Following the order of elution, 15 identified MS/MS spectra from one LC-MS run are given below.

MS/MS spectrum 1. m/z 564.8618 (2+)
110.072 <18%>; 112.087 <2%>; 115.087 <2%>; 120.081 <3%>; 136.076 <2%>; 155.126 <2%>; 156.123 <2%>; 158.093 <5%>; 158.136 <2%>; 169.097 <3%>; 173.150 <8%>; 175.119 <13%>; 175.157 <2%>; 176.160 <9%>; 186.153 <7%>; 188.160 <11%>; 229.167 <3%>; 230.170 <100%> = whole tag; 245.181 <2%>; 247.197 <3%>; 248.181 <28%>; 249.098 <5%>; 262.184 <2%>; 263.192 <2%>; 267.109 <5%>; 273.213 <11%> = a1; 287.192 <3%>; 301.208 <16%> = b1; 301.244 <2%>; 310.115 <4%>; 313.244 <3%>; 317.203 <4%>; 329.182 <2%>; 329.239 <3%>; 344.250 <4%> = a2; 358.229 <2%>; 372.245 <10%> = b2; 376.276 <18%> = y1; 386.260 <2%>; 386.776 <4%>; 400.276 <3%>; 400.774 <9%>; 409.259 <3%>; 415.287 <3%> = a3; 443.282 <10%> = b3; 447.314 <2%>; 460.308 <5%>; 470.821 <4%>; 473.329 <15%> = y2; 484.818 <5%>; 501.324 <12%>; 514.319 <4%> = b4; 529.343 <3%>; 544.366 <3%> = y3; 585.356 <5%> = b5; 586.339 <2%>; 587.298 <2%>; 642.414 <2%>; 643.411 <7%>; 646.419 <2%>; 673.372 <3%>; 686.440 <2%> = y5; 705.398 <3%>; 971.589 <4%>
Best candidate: [+229.1629]-AAAAAAPK[+229.1629]
Estimated probability: 99%
Molecular formula: C45[13C]8H91N11[15N]2O13

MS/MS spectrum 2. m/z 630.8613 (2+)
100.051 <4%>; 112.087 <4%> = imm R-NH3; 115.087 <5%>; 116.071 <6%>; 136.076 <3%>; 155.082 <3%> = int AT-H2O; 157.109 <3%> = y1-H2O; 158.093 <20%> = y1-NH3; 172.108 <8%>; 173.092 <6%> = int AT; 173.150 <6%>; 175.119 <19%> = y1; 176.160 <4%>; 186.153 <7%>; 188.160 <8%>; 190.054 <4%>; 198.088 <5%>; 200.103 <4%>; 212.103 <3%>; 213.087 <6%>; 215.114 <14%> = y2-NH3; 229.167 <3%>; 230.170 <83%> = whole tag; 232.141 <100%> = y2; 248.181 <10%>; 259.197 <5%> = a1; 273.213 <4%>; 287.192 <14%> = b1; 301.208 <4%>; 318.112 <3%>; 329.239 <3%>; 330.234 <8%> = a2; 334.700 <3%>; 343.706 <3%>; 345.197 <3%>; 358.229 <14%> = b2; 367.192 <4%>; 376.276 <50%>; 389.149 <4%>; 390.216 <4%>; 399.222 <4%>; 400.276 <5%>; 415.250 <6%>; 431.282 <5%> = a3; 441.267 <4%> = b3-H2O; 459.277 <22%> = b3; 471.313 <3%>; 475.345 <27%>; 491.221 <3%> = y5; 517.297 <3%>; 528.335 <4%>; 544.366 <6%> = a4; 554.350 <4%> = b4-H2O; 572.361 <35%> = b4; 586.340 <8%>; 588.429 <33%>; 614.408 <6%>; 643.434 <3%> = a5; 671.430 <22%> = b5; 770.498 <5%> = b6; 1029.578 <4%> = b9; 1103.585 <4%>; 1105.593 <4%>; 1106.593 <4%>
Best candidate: [+229.1629]-GATLVVSGDGR
Estimated probability: 99%
Molecular formula: C50[13C]4H94N15[15N]O18

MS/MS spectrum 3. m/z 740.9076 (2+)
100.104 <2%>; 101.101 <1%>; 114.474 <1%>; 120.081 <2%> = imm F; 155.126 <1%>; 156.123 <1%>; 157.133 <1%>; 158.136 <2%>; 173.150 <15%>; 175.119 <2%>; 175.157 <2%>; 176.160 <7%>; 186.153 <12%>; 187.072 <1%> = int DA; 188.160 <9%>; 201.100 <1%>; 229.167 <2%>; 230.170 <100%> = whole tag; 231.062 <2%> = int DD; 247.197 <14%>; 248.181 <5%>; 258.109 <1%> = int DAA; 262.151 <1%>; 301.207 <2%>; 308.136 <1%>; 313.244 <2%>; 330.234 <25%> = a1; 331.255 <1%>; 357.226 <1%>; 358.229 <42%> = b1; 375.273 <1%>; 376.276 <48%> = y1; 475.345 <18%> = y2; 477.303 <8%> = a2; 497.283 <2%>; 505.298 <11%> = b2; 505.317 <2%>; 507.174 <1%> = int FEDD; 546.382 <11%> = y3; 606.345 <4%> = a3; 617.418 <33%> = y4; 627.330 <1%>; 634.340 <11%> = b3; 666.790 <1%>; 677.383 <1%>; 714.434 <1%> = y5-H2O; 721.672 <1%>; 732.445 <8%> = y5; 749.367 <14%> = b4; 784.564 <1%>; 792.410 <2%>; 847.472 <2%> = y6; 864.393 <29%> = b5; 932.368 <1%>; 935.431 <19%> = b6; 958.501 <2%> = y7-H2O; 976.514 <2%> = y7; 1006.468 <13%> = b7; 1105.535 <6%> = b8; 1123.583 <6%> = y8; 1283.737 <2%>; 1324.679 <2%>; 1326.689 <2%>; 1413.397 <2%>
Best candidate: [+229.1629]-QFEDDAAVK[+229.1629]
Estimated probability: 99%
Molecular formula: C60[13C]8H107N13[15N]2O21

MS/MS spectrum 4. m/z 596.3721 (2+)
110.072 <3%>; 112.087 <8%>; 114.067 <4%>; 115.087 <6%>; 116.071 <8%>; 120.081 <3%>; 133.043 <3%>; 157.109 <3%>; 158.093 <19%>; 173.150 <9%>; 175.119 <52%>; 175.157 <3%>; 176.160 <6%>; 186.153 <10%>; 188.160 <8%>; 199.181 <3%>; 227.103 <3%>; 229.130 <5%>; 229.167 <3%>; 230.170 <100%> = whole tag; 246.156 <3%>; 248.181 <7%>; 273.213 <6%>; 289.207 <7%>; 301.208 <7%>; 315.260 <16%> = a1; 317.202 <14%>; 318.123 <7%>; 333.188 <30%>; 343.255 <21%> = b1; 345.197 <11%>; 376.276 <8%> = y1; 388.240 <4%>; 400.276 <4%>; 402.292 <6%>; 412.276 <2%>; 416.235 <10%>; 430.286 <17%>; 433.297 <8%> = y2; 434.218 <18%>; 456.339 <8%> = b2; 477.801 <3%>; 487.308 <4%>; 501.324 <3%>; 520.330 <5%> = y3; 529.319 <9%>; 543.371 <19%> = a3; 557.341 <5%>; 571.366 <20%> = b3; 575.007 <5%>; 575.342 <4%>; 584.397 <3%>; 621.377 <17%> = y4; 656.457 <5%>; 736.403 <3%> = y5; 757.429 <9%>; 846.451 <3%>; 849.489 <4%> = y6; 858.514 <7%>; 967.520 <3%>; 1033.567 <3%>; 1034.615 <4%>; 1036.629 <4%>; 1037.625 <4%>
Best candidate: [+229.1629]-LLDTSGK[+229.1629]
Estimated probability: 99%
Molecular formula: C47[13C]8H96N10[15N]2O16
Protein's organism: Emiliania huxleyi

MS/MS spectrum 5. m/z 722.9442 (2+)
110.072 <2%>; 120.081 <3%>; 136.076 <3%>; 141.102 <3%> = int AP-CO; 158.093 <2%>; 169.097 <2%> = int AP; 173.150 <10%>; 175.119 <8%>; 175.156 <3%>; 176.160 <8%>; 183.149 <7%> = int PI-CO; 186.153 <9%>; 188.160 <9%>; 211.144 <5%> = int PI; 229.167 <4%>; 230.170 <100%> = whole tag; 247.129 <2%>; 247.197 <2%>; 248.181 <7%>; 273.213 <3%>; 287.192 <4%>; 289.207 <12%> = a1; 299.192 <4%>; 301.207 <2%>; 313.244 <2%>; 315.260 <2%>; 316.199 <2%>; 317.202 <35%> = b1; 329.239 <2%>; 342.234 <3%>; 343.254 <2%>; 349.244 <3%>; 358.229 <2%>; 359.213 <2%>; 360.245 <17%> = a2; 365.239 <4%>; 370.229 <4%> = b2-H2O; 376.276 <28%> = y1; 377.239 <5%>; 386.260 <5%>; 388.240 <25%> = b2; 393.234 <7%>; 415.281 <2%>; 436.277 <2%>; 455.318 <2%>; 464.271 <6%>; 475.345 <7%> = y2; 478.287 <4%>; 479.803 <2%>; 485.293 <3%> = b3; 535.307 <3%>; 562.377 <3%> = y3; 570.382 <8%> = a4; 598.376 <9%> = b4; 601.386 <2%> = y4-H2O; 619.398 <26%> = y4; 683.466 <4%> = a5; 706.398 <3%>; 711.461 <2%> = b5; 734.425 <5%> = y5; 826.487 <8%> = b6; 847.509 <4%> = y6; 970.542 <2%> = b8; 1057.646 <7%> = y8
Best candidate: [+229.1629]-SAPIIDGSVK[+229.1629]
Estimated probability: 99%
Molecular formula: C59[13C]8H115N13[15N]2O19
Protein's organism: Emiliania huxleyi

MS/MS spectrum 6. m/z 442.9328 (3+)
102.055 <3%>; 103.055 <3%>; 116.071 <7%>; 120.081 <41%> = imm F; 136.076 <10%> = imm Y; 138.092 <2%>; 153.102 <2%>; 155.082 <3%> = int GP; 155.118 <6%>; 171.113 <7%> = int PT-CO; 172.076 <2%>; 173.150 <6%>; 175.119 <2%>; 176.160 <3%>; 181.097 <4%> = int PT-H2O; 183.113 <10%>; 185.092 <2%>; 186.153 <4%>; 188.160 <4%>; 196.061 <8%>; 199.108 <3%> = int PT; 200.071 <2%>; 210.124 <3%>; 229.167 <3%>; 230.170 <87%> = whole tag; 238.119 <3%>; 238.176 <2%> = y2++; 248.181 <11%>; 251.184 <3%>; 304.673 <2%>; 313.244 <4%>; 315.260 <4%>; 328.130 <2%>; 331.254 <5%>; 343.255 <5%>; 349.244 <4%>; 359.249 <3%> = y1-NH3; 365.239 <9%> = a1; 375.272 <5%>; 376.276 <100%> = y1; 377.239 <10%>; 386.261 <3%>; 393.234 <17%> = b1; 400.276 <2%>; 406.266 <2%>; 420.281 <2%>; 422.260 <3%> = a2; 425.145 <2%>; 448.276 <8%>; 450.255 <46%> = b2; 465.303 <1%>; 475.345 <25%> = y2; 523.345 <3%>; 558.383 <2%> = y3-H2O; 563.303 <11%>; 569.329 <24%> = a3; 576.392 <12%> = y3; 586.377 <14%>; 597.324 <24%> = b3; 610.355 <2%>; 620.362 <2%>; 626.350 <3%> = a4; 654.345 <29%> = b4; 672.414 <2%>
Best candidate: [+229.1629]-YGFGPTVK[+229.1629]
Estimated probability: 99%
Molecular formula: C58[13C]8H101N11[15N]2O15

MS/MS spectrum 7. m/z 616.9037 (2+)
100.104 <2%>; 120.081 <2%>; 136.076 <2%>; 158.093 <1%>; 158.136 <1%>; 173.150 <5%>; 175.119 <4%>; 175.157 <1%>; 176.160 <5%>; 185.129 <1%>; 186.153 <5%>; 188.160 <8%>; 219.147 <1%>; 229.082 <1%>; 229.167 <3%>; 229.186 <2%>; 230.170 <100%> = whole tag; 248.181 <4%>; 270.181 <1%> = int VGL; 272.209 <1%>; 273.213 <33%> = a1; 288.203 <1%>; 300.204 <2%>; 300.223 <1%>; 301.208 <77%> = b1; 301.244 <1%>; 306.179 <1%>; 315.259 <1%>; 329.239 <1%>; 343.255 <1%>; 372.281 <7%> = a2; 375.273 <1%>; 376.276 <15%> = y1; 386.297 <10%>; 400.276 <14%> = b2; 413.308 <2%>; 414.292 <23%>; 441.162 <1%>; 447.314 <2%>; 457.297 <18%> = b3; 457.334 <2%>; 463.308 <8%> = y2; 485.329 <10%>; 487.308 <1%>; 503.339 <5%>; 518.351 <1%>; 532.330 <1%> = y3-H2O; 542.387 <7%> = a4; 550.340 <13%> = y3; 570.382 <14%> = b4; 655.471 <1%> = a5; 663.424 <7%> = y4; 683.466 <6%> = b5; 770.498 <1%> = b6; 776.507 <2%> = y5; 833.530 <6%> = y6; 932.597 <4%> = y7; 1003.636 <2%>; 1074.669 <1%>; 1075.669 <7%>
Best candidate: [+229.1629]-AVGLLSSK[+229.1629]
Estimated probability: 99%
Molecular formula: C50[13C]8H103N11[15N]2O15
Protein's organism: Emiliania huxleyi

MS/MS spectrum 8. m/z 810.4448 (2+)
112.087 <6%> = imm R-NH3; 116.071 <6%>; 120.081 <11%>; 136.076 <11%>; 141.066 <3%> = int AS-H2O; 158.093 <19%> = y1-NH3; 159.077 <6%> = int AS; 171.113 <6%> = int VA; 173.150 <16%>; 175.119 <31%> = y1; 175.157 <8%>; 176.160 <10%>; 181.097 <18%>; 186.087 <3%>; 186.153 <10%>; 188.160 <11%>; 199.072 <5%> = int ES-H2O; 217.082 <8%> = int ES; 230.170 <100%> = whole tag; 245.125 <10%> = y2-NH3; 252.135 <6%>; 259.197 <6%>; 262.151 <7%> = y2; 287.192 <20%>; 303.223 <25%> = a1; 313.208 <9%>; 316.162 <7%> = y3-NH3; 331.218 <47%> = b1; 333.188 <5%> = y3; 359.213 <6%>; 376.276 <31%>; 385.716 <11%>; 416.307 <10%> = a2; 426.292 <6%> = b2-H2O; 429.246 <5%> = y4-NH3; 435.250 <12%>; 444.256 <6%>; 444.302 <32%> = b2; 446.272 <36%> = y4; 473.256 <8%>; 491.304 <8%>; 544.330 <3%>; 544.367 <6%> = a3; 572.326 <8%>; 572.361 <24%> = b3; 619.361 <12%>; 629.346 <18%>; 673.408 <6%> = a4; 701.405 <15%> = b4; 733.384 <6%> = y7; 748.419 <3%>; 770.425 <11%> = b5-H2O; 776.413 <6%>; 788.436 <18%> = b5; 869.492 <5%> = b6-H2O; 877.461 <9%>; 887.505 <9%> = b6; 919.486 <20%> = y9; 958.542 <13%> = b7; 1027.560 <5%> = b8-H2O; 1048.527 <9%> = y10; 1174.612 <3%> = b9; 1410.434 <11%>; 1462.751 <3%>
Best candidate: [+229.1629]-TLQESVASELASR
Estimated probability: 99%
Molecular formula: C65[13C]4H119N18[15N]O25
Protein's organism: Emiliania huxleyi

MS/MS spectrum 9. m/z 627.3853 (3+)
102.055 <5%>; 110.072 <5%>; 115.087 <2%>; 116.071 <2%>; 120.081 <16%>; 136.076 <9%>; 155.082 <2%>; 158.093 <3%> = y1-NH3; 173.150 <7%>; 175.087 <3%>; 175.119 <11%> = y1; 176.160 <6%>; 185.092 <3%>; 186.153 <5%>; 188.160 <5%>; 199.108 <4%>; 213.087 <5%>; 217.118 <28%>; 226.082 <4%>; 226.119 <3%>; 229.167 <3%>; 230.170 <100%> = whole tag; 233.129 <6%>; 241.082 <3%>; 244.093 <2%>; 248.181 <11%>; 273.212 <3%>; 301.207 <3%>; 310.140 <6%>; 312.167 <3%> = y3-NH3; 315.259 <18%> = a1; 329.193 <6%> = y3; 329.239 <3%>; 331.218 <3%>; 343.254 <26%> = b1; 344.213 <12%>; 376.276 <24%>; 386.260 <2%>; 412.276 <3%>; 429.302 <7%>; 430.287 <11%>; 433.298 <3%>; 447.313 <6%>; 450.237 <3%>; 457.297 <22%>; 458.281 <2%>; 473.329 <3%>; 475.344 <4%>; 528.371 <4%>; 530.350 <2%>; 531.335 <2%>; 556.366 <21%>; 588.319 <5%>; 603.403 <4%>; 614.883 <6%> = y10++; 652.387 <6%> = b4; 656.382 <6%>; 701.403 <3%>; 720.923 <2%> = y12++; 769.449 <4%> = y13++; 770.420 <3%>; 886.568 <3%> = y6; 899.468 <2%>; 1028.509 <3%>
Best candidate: [+229.1629]-LPPDVSGVSLK[+229.1629]PGR
Estimated probability: 90%
Molecular formula: C79[13C]8H148N20[15N]2O23
Protein's organism: Emiliania huxleyi

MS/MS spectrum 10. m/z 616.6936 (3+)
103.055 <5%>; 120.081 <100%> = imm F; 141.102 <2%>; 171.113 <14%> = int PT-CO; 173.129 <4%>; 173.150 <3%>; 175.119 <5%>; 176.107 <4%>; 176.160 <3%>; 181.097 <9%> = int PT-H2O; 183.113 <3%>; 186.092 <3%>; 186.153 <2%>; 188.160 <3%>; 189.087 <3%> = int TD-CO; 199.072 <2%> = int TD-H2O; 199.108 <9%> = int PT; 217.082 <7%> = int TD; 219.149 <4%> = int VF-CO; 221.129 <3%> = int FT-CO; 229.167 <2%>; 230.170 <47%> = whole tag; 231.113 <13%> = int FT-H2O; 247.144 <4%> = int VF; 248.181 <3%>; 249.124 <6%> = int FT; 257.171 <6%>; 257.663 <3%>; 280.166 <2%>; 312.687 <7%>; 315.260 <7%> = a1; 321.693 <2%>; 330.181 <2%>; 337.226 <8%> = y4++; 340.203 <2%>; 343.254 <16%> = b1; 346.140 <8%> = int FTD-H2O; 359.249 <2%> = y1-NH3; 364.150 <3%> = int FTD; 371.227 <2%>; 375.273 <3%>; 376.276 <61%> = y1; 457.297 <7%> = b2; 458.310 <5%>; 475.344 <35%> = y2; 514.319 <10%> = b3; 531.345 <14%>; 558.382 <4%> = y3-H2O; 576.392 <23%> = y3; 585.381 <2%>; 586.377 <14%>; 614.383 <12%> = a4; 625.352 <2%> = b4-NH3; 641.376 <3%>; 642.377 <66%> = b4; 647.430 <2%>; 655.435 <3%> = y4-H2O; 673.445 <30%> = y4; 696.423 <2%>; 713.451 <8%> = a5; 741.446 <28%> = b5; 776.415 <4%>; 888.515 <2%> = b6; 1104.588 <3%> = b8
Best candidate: [+229.1629]-LNGQVFTDAPTVK[+229.1629]
Estimated probability: 99%
Molecular formula: C78[13C]8H140N18[15N]2O24
Protein's organism: Emiliania huxleyi

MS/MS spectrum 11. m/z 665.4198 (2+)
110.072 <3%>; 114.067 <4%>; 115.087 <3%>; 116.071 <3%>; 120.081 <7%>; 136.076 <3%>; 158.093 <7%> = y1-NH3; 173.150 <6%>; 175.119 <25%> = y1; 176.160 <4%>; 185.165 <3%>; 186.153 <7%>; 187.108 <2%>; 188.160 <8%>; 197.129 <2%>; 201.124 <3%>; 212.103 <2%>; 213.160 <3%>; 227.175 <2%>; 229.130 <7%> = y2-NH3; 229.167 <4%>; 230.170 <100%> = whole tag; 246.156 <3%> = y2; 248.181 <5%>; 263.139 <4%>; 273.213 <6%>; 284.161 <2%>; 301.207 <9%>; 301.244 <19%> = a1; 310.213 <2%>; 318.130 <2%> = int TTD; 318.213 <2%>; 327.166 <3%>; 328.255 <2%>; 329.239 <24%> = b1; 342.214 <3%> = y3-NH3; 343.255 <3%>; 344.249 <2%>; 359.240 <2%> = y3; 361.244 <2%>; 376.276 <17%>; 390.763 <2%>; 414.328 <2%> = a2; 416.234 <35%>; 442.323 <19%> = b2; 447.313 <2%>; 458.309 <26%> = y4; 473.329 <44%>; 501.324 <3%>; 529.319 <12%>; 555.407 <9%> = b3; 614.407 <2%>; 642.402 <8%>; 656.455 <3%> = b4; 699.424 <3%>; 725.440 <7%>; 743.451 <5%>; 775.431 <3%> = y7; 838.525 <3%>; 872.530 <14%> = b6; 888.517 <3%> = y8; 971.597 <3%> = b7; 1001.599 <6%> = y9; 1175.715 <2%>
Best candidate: [+229.1629]-VLITTDVLAR
Estimated probability: 99%
Molecular formula: C57[13C]4H109N14[15N]O17

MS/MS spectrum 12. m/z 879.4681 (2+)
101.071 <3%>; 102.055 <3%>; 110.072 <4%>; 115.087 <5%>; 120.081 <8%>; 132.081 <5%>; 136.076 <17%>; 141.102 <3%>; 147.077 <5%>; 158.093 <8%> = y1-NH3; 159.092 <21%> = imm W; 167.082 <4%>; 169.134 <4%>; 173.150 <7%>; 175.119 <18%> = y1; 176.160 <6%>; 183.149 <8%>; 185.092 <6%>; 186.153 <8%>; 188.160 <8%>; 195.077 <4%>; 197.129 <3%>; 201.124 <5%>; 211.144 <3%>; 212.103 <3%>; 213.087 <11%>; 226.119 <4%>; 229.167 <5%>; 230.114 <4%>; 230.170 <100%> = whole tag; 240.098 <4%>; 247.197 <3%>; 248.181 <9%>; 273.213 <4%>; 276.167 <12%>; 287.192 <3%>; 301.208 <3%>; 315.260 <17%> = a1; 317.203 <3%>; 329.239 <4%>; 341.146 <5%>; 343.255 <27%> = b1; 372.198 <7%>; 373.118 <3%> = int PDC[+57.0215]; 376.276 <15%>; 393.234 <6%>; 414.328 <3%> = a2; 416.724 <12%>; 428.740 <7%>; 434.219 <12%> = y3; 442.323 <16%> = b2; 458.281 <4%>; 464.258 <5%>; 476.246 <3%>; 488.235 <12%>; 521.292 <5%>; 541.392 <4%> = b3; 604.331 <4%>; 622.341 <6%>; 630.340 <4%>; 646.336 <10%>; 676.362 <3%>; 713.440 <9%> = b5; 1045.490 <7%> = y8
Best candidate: [+229.1629]-IVVGDVWNPDC[+57.0215]VR
Estimated probability: 98%
Molecular formula: C75[13C]4H125N20[15N]O22S
Protein's organism: Emiliania huxleyi

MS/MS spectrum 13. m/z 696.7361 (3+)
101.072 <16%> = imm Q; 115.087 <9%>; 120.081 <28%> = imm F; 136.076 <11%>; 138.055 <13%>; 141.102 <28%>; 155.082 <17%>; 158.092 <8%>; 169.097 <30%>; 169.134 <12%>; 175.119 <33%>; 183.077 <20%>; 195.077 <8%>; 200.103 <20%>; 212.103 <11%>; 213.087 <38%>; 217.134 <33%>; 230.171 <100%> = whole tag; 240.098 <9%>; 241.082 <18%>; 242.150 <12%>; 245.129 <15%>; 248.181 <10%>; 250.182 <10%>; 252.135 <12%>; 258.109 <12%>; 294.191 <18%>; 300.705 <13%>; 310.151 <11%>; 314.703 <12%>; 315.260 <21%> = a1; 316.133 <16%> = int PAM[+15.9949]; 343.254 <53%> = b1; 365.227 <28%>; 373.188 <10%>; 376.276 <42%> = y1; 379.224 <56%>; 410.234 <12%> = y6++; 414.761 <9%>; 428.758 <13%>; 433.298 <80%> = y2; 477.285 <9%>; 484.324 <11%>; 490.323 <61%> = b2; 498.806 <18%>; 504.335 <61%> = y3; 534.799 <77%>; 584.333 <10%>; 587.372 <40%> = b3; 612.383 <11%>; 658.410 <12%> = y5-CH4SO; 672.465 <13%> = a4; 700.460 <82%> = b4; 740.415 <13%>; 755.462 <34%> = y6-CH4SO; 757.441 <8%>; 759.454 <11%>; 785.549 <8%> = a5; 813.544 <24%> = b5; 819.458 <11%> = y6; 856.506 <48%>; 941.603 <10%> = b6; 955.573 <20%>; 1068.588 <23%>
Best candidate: [+229.1629]-LFPLIQAQEPAM[+15.9949]AGK[+229.1629]
Estimated probability: 99%
Molecular formula: C90[13C]8H160N20[15N]2O25S

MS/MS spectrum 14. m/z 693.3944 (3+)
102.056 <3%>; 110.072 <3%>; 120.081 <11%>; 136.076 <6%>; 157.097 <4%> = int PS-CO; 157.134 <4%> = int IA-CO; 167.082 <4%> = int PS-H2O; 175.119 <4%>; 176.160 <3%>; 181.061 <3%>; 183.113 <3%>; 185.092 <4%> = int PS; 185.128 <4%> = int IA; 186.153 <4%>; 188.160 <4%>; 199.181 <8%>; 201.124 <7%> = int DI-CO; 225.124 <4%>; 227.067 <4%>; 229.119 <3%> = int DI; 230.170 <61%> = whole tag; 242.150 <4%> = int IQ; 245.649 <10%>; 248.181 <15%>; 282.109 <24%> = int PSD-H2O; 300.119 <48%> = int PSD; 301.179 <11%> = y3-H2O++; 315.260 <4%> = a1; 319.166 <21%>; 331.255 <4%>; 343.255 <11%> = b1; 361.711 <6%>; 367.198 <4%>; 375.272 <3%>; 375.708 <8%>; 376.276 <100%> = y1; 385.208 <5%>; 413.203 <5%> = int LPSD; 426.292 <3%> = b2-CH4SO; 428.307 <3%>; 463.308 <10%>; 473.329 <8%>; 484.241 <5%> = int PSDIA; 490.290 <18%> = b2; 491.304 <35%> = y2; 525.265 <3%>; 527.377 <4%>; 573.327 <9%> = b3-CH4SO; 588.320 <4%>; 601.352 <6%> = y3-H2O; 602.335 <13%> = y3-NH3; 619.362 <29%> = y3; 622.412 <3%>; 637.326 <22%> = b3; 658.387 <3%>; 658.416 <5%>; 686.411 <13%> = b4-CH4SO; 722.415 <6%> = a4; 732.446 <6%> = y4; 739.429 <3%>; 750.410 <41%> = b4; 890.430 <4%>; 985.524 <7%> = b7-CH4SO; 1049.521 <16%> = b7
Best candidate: [+229.1629]-LM[+15.9949]M[+15.9949]LPSDIALIQDK[+229.1629]
Estimated probability: 99%
Molecular formula: C86[13C]8H162N18[15N]2O27S2

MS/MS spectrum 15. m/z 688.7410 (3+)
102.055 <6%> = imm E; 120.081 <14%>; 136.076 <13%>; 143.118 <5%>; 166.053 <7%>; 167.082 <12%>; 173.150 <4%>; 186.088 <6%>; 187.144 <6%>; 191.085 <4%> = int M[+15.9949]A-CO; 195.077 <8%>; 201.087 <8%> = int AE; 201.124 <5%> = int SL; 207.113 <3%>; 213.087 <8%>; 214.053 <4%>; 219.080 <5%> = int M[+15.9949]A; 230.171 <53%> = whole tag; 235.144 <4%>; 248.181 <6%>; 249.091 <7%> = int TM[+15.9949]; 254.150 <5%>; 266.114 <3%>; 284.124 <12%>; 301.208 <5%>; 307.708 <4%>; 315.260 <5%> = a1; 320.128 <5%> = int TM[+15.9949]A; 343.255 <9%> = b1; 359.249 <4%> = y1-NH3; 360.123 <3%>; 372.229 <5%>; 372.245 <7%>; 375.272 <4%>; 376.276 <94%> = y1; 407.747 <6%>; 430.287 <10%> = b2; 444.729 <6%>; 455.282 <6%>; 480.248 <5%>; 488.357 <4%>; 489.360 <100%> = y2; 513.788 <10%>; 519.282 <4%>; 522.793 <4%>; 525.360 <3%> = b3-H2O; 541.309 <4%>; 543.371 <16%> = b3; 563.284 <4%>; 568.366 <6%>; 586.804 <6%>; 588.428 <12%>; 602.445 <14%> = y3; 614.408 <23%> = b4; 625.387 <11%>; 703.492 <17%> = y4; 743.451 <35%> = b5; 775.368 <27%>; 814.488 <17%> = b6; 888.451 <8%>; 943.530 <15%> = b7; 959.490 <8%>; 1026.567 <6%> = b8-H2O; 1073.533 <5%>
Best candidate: [+229.1629]-LSLAEAETM[+15.9949]AVTILK[+229.1629]
Estimated probability: 99%
Molecular formula: C86[13C]8H164N18[15N]2O28S
Looks chimeric with: [+229.1629]-LSDDDIANVAAYVIK[+229.1629] (3+), giving y3 588.428, b5 775.368, b6 888.451, b7 959.490, b8 1073.533

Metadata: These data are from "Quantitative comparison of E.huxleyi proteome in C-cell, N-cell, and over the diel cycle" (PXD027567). The sample derives from Emiliania huxleyi. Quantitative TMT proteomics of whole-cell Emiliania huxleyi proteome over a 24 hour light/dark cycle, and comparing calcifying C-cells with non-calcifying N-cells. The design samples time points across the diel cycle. The proteins were cleaved with trypsin. These are HCD spectra acquired on Q Exactive HF.